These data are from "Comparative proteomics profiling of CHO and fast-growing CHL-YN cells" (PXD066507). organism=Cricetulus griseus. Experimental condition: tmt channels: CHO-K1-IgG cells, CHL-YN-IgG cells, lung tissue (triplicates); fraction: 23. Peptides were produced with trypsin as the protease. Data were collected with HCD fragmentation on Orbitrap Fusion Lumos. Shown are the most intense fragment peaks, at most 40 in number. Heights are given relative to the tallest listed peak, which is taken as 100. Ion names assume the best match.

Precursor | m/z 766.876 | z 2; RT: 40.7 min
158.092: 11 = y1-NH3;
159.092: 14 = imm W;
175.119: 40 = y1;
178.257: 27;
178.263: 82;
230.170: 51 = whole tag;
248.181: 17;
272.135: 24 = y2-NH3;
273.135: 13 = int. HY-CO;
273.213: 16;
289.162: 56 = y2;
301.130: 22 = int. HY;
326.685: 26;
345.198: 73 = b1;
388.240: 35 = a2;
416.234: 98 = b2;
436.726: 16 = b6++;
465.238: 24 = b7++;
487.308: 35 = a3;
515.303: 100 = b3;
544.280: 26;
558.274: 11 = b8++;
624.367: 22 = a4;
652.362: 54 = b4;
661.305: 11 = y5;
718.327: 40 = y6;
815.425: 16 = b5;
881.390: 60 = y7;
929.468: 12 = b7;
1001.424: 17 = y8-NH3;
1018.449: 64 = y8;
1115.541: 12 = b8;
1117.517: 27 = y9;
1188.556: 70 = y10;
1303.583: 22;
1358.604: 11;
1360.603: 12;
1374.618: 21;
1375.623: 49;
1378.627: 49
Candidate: (+229.16)-DAVHYGGWENR
Assignment confidence: firm, 99%
Formula: C65[13C]4H98N19[15N]O20
Theoretical neutral mass: 1531.7371 Da
Share of listed intensity explained: 74%
Observed mass: 1531.737 Da